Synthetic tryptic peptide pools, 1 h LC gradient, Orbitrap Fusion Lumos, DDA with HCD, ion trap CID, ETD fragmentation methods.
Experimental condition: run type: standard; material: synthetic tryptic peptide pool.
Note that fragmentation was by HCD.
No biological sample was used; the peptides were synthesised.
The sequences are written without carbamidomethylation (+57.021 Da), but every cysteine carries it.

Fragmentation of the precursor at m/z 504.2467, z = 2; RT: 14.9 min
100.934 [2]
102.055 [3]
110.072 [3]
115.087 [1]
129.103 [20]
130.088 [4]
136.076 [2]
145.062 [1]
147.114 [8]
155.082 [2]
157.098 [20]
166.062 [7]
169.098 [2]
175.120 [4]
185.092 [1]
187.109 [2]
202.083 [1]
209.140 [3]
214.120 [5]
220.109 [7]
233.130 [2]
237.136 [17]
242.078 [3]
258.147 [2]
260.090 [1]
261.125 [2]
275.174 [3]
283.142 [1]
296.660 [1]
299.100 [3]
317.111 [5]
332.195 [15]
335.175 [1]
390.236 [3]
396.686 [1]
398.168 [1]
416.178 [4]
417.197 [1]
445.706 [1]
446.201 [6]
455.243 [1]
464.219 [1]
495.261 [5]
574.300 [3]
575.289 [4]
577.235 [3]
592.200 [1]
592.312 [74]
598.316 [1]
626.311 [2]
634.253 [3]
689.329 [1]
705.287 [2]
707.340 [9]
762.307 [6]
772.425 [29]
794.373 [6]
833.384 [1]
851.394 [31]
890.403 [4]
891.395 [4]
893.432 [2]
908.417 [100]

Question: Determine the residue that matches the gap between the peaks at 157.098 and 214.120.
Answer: Gap of 57.022 observed, consistent with residue mass 57.021 for glycine (G).

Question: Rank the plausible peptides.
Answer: {"VGGSDPYGQK": "99%"}

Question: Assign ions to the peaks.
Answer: 908.417 y9, 592.312 y5, 851.394 y8, 157.098 b2, 129.103 a2, 332.195 y3, 707.340 y6, 147.114 y1, 794.373 y7, 446.201 y9-NH3++, 495.261 y4, 317.111 internal GGSD, 214.120 b3, 890.403 y9-H2O, 416.178 b5, 130.088 y1-NH3, 575.289 y5-NH3, 891.395 y9-NH3, 275.174 y2, 242.078 internal GSD-H2O, 136.076 immonium Y, 258.147 y2-NH3, 261.125 internal PY, 233.130 internal PY-CO, 296.660 y5++, 202.083 internal GGS, 833.384 y8-H2O, 689.329 y6-H2O, 445.706 y9-H2O++, 145.062 internal GS, 283.142 b4-H2O, 398.168 b5-H2O, 417.197 y8-H2O++, 260.090 internal GSD

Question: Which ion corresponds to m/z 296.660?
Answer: m/z 296.660 = y5++; the last 5 residues (PYGQK), charge 2+.